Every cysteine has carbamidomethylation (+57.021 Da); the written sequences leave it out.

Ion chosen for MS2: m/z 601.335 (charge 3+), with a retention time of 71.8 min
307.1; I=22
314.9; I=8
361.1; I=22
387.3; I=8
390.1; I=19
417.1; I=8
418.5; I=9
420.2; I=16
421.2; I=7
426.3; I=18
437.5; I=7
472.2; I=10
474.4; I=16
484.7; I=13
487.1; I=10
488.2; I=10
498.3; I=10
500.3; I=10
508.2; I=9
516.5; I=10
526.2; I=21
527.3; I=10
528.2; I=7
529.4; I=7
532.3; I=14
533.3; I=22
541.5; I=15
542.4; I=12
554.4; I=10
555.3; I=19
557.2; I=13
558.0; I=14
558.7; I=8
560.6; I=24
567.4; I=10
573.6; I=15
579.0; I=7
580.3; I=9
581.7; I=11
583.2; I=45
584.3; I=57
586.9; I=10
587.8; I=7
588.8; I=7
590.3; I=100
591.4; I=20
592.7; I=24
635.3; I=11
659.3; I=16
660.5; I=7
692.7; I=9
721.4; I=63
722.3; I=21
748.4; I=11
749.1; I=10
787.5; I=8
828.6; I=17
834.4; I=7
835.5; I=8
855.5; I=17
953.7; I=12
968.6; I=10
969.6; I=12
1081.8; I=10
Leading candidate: KVVVENGELIMGILCK
Estimated confidence: 99%
Alternative assignments: -
Modified residues: only the fixed ones
Calculated mass: 1800.9842 Da
Bond coverage: 10 of 15
Protein's organism: Homo sapiens
Precursor neutral mass: 1800.983 Da
Order not shown by the fragments: K1-V4, G7-E8, C15-K16
Peak assignments: {"y2 +CK": 307.1, "y3 +L": 420.2, "y4 +I": 533.3, "y5 +G": 590.3, "y6 +M": 721.4, "y7 +I": 834.4, "y8²⁺ +L": 474.4, "y10²⁺ +GE": 567.4, "b4": 426.3, "b5 +E": 555.3, "b8 +NGE": 855.5, "b9 +L": 968.6, "b9²⁺": 484.7, "b10²⁺ +I": 541.5, "b12²⁺ +MG": 635.3, "b14²⁺ +IL": 748.4, "b15²⁺ or y15-H2O²⁺": 828.6, "y5 M+1": 591.4, "y6 M+1": 722.3}

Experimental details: Species sampled: Homo sapiens. Recorded for this sample: strain: HEK293T; material: nucleosome/chromatin fraction; extract: affinity purification. The proteins were cleaved with trypsin. The fragment scans are low resolution (about ±0.5 m/z).